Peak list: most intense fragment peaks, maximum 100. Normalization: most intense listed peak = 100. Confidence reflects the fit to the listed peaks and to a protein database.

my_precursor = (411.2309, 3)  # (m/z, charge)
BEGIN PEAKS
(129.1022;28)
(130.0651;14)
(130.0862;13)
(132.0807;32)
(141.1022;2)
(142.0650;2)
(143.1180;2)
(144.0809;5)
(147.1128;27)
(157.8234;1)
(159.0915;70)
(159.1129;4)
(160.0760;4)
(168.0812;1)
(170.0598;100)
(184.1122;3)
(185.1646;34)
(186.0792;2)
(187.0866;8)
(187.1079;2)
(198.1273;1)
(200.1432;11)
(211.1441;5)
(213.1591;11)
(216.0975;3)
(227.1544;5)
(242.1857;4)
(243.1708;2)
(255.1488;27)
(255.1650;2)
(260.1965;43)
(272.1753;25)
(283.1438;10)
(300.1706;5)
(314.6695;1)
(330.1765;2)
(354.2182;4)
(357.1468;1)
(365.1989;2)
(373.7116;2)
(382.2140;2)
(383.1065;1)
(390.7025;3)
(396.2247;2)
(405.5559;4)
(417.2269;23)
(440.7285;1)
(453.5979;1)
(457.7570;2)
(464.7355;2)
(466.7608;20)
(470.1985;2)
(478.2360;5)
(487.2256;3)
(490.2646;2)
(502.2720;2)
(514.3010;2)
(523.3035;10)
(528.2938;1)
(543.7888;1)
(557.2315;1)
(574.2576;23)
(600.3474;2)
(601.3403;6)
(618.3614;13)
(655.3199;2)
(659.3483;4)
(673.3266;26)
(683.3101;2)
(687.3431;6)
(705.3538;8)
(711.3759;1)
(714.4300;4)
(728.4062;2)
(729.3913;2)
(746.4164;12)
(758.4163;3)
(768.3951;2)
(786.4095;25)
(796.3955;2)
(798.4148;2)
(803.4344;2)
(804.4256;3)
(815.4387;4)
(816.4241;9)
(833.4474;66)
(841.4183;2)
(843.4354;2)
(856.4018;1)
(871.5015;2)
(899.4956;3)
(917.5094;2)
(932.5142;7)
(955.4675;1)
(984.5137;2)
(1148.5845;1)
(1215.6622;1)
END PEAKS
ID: WLVSQSRDLK
Conf.: 0.99
Close rivals: nothing close
Modified residues: none
Molecular formula: C55H90N16O16
Monoisotopic mass: 1230.6721 Da
Mass error: -1.0 ppm
Share of listed intensity explained: 53%
Cleavages seen: 7 of 9
Marked peaks:
m/z 129.1022: y1-18
m/z 130.0862: y1-17
m/z 147.1128: y1
m/z 159.0915: imm. W
m/z 159.1129: internal VS-28
m/z 185.1646: internal LV-28
m/z 187.1079: internal VS
m/z 213.1591: internal LV
m/z 216.0975: internal SQ
m/z 242.1857: y2-18
m/z 243.1708: y2-17
m/z 260.1965: y2
m/z 272.1753: a2
m/z 300.1706: b2
m/z 365.1989: y6-17^2+
m/z 373.7116: y6^2+
m/z 405.5559: parent-17^3+
m/z 417.2269: y7^2+
m/z 457.7570: y8-18^2+
m/z 466.7608: y8^2+
m/z 478.2360: b8-17^2+
m/z 487.2256: internal QSRD
m/z 514.3010: y4-17
m/z 523.3035: y9^2+
m/z 600.3474: y5-18
m/z 618.3614: y5
m/z 728.4062: y6-18
m/z 729.3913: y6-17
m/z 746.4164: y6
m/z 815.4387: y7-18
m/z 816.4241: y7-17
m/z 833.4474: y7
m/z 932.5142: y8
m/z 955.4675: b8-17

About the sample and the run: Sample organism: Trichoplusia ni. Sample conditions: strain: High Five cells; material: purified recombinant human UBR4/KCMF1/CALM1 complex with copurified insect proteins; extract: HisTrap affinity and size-exclusion purification. Enzyme: trypsin. The spectra come from Orbitrap Exploris 480, and fragmentation was by HCD.